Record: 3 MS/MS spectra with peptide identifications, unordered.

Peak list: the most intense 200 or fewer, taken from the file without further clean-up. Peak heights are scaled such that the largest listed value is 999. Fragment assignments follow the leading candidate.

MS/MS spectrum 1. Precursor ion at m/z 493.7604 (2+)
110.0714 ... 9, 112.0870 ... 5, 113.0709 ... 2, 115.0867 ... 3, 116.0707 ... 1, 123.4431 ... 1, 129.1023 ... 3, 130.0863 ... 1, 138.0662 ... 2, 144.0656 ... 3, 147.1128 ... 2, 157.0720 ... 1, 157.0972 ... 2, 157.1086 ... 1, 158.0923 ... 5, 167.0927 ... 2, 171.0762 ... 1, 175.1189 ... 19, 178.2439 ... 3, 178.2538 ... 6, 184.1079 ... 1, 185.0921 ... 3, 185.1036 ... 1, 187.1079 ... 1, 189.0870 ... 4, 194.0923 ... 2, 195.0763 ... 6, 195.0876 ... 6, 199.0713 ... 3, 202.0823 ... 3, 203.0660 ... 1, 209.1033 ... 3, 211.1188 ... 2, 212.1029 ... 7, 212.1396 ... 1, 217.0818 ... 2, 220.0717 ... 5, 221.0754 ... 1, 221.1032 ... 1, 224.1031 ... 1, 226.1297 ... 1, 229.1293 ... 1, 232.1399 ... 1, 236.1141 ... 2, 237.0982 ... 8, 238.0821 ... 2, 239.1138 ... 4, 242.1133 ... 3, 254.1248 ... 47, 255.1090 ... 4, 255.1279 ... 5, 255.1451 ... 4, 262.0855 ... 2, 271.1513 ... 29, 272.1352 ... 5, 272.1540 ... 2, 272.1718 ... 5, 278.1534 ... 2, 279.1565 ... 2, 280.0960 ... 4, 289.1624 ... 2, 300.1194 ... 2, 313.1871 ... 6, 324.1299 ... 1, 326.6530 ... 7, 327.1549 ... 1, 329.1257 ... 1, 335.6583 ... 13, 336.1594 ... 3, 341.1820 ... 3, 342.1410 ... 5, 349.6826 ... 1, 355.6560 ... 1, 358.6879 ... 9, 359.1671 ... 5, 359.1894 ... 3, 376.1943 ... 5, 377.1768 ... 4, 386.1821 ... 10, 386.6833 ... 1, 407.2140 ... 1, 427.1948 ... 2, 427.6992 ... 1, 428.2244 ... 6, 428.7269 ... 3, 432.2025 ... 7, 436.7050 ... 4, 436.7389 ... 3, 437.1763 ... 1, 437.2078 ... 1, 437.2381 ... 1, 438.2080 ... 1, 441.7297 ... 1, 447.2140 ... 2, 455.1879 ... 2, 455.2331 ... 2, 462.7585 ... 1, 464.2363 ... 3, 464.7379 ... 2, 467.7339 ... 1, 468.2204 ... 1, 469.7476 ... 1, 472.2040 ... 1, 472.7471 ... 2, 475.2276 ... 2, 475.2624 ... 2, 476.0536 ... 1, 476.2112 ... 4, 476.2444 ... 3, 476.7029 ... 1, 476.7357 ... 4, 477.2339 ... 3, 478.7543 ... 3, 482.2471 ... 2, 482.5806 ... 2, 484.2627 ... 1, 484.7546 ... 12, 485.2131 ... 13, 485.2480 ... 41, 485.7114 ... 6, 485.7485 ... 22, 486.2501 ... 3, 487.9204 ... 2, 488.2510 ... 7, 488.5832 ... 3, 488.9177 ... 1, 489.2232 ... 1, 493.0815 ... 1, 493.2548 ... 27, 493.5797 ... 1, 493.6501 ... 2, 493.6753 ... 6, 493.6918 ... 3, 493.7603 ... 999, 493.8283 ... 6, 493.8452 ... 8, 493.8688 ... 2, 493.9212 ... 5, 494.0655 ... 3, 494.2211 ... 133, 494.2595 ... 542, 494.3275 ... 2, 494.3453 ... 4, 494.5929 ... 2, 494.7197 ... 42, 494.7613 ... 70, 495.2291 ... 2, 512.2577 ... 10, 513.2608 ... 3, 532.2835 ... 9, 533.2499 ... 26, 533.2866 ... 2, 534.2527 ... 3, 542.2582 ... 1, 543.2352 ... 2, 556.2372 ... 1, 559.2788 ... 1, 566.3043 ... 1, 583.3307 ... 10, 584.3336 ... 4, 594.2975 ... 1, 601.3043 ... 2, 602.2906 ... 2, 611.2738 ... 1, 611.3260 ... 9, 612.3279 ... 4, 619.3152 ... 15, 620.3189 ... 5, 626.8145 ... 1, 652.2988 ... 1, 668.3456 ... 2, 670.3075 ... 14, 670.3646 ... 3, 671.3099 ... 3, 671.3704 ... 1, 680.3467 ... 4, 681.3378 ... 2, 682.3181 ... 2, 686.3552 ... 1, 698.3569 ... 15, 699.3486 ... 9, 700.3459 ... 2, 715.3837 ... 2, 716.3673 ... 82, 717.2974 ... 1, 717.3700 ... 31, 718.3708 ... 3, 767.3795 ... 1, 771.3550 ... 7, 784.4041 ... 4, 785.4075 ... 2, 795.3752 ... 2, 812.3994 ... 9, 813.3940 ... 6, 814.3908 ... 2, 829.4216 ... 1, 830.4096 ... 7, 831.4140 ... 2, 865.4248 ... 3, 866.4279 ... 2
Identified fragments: y1 (175.1189); y2 (289.1624); y3 (376.1943); y4 (475.2624); y5 (532.2835); y6 (619.3152); y7 (716.3673); y7²⁺ (358.6879); y8²⁺ (436.7389); b2 (271.1513); b4 (455.2331); b5 (512.2577); b6 (611.3260); b7 (698.3569); b7²⁺ (349.6826); b8 (812.3994); y1-H2O (157.1086); y1-NH3 (158.0923); y2-NH3 (272.1352); y3-NH3 (359.1671); y4-H2O²⁺ (229.1293); y6-H2O (601.3043); y6-NH3 (602.2906); y7-NH3 (699.3486); y8-NH3²⁺ (428.2244); b2-NH3 (254.1248); b6-NH3 (594.2975); b7-H2O (680.3467); b7-NH3 (681.3378); b8-NH3 (795.3752); a5 (484.2627); a6 (583.3307); a7 (670.3646); a8 (784.4041); precursor-H2O²⁺ (484.7546); precursor-NH3²⁺ (485.2480); precursor²⁺ (493.7603); int(GV-CO) (129.1023); int(GV) (157.0972); int(PS) (185.0921); int(VS) (187.1079); int(SN) (202.0823); int(PSG-H2O) (224.1031); int(PSG) (242.1133); int(PSGV) (341.1820); int(PSGVSN) (542.2582); imm R-NH3 (112.0870); b2-NH3+i (255.1279); b2+i (272.1540); y7²⁺+i (359.1894); y8-NH3²⁺+i (428.7269); y8²⁺+i (437.2381); precursor-NH3²⁺+i (485.7485); precursor-NH3²⁺+2i (486.2501); b5+i (513.2608); y5+i (533.2866); a6+i (584.3336); b6+i (612.3279); y6+i (620.3189); a7+i (671.3704); y7-NH3+i (700.3459); y7+i (717.3700); y7+2i (718.3708); a8+i (785.4075)
ID: NRPSGVSNR (99%)
Modified residues: none
Monoisotopic mass: 985.5053 Da
Protein match: Immunoglobulin lambda variable 2-14 (IGLV2-14, P01704)

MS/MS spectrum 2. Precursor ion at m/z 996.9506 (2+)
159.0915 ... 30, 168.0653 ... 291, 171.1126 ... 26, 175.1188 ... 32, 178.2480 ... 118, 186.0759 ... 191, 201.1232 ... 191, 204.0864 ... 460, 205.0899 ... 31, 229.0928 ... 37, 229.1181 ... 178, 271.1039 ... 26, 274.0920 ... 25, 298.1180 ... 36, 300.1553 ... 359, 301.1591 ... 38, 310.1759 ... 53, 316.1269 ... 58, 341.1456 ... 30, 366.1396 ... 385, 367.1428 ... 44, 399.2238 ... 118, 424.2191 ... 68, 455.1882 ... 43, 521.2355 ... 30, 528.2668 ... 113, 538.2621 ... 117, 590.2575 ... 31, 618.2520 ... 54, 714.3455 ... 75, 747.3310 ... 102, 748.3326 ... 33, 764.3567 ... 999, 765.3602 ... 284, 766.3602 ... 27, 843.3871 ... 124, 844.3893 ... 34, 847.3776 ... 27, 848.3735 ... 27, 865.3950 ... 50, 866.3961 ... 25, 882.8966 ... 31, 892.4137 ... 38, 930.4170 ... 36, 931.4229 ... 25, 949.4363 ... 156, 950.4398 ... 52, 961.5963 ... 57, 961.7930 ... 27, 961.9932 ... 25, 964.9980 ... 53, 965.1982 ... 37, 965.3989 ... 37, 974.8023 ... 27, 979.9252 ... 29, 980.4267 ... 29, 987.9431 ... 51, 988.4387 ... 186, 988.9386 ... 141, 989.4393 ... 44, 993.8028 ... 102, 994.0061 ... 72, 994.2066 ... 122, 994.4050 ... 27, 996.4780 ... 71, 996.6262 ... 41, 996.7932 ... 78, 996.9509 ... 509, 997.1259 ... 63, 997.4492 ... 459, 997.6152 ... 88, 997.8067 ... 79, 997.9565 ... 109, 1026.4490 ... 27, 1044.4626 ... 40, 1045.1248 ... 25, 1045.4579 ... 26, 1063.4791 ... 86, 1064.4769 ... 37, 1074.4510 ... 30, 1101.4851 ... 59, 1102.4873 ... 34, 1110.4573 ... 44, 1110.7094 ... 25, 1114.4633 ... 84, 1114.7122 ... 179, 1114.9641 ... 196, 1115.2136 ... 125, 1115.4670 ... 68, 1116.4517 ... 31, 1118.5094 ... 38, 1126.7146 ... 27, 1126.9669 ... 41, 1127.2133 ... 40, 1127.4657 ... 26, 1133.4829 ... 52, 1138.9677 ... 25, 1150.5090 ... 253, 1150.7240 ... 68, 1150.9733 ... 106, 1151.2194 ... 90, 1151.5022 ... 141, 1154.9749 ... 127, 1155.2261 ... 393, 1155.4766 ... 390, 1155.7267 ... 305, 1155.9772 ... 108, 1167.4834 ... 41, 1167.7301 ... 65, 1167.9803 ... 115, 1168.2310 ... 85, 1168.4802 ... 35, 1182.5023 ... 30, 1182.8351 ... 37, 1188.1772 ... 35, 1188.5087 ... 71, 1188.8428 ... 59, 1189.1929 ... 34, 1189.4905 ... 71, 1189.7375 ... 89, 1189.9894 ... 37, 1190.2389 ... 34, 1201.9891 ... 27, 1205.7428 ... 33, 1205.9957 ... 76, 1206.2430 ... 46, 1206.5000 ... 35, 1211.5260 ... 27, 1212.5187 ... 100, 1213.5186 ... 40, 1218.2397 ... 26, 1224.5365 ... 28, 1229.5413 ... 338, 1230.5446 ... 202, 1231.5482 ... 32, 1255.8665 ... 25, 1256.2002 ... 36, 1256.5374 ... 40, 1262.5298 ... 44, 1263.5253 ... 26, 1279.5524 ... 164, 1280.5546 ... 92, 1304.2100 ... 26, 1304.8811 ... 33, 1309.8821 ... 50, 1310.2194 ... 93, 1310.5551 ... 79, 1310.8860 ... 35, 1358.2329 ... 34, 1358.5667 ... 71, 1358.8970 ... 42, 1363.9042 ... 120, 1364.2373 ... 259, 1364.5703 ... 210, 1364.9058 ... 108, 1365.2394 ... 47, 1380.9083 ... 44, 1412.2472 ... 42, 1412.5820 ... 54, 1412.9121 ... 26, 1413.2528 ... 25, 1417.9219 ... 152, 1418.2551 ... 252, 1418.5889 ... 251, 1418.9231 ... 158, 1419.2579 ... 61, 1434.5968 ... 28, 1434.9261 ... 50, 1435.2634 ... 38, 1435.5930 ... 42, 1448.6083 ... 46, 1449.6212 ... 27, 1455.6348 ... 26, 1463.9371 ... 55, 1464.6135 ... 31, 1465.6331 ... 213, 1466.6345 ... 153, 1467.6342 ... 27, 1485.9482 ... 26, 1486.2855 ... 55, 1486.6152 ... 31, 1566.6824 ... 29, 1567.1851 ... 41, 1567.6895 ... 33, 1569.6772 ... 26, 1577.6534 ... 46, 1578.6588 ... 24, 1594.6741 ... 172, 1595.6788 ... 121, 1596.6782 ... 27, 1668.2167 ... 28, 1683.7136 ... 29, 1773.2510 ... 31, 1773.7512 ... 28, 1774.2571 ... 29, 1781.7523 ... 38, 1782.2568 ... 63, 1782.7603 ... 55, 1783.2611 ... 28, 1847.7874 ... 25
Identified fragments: y2 (310.1759); y3 (424.2191); y4 (538.2621); y6 (764.3567); y7 (892.4137); y8 (949.4363); y9 (1063.4791); y10 (1150.5090); y11 (1279.5524); y12 (1465.6331); y13 (1594.6741); y14²⁺ (847.3776); y15²⁺ (882.8966); b2 (229.1181); b3 (300.1553); b4 (399.2238); b5 (528.2668); b6 (714.3455); b7 (843.3871); b8 (930.4170); b9 (1044.4626); b10 (1101.4851); b11 (1229.5413); b13 (1455.6348); b14 (1569.6772); b15 (1683.7136); y4-NH3 (521.2355); y6-NH3 (747.3310); y10-NH3 (1133.4829); y11-NH3 (1262.5298); y12-NH3 (1448.6083); y13-NH3 (1577.6534); b9-H2O (1026.4490); b11-H2O (1211.5260); b11-NH3 (1212.5187); a2 (201.1232); precursor-H2O²⁺ (987.9431); precursor-NH3²⁺ (988.4387); precursor²⁺ (996.9509); int(PEN) (341.1456); int(PENN) (455.1882); int(PENNY) (618.2520); imm W (159.0915); b3+i (301.1591); y6-NH3+i (748.3326); y6+i (765.3602); y6+2i (766.3602); b7+i (844.3893); b8+i (931.4229); y8+i (950.4398); precursor-NH3²⁺+i (988.9386); precursor-NH3²⁺+2i (989.4393); precursor²⁺+i (997.4492); precursor²⁺+2i (997.9565); b9+i (1045.4579); y9+i (1064.4769); b10+i (1102.4873); b11-NH3+i (1213.5186); b11+i (1230.5446); b11+2i (1231.5482); y11-NH3+i (1263.5253); y11+i (1280.5546); y12-NH3+i (1449.6212); y12+i (1466.6345); y12+2i (1467.6342); y13-NH3+i (1578.6588); y13+i (1595.6788); y13+2i (1596.6782)
ID: DIAVEWESNGQPENNYK (99%)
Modified residues: none
Monoisotopic mass: 1991.8861 Da

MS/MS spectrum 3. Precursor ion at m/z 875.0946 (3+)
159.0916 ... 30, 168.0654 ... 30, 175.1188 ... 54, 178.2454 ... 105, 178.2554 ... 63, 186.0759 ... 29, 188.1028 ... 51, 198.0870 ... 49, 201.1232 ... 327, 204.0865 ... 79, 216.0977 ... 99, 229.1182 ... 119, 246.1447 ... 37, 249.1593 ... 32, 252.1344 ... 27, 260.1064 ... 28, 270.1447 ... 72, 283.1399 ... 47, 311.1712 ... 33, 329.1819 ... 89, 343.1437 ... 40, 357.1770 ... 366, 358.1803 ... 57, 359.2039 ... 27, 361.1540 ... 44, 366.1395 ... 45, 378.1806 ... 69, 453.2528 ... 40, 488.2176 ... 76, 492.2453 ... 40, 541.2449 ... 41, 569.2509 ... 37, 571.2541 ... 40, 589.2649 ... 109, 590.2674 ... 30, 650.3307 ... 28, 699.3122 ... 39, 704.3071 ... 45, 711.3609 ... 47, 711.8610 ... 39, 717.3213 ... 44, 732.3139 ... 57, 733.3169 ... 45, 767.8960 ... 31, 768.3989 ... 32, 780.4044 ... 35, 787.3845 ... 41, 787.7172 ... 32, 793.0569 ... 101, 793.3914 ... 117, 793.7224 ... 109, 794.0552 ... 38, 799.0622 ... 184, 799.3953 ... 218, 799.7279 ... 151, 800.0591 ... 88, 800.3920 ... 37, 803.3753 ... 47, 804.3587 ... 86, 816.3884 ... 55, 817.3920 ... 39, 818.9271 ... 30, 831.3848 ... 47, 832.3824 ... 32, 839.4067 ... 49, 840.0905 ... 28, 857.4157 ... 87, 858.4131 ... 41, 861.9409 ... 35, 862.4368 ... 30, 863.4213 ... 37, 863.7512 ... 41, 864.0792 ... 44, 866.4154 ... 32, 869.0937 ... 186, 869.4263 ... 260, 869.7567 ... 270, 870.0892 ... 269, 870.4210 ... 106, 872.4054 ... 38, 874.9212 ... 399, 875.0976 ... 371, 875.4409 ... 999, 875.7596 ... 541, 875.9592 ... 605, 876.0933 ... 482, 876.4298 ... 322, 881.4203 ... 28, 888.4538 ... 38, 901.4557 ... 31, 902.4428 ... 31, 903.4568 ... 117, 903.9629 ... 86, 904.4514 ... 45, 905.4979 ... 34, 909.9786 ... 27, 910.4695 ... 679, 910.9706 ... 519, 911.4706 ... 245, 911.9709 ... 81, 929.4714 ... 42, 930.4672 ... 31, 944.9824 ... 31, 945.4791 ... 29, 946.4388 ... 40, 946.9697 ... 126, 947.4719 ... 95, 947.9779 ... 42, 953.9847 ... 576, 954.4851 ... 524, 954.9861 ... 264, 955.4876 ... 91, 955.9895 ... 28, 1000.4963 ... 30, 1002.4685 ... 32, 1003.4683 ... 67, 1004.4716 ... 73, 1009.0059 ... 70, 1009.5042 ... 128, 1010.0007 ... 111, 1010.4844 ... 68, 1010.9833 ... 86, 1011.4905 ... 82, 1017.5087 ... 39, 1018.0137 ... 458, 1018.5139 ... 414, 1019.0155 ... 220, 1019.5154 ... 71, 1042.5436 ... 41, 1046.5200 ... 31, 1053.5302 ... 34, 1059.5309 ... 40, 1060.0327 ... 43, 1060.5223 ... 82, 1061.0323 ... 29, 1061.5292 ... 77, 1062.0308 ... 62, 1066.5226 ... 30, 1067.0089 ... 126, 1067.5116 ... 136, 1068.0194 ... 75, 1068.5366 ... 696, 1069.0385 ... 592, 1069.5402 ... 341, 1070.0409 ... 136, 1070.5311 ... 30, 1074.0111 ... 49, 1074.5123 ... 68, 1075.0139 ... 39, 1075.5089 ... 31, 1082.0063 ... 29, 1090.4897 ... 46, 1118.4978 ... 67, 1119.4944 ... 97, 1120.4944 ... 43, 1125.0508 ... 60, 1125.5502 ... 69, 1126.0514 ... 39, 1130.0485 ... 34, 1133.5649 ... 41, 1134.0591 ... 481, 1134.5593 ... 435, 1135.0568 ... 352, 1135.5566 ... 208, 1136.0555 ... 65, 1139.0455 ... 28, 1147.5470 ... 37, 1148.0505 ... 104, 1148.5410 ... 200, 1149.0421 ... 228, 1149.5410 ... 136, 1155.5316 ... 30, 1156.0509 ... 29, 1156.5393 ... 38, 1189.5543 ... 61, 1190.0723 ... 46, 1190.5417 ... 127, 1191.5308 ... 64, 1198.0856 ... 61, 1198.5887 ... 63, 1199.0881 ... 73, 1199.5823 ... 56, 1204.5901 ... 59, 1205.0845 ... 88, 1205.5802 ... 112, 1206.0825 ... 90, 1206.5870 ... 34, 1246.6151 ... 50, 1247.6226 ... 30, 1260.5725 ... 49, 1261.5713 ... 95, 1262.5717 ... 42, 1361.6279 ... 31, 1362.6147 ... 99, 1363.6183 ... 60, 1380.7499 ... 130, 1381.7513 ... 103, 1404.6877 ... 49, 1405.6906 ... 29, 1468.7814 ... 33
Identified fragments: y1 (175.1188); y4 (569.2509); y5 (732.3139); y6 (831.3848); y8 (1003.4683); y11 (1260.5725); b2 (216.0977); b3 (329.1819); b4 (492.2453); b2-H2O (198.0870); b3-H2O (311.1712); b18-H2O²⁺ (1018.0137); a2 (188.1028); y5+i (733.3169); y6+i (832.3824); y8+i (1004.4716); b18-H2O²⁺+i (1018.5139); b18-H2O²⁺+2i (1019.0155); b18-H2O²⁺+3i (1019.5154); y11+i (1261.5713); y11+2i (1262.5717)
ID: NTLYLQMNNLRAEGTAVYYC(cam)AR isolated at M+2 (90%)
Modified residues: carbamidomethylation on C20
Monoisotopic mass: 2620.2526 Da
Protein match: Probable non-functional immunoglobulin heavy variable 3-38 (IGHV3-38, A0A0C4DH36)
Further peaks fit a co-eluting peptide: DIQMTQSPSTLSASVGDRVTITC(cam)R, 3+, precursor 875.10. Ions: b2 (229.1182); b3 (357.1770); b4 (488.2176); b5 (589.2649); y5 (650.3307); b6 (717.3213); b7 (804.3587); y7 (905.4979)

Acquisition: Species: Homo sapiens. The peptides result from digestion with trypsin. The spectra come from Orbitrap Fusion Lumos, and fragmentation was by HCD.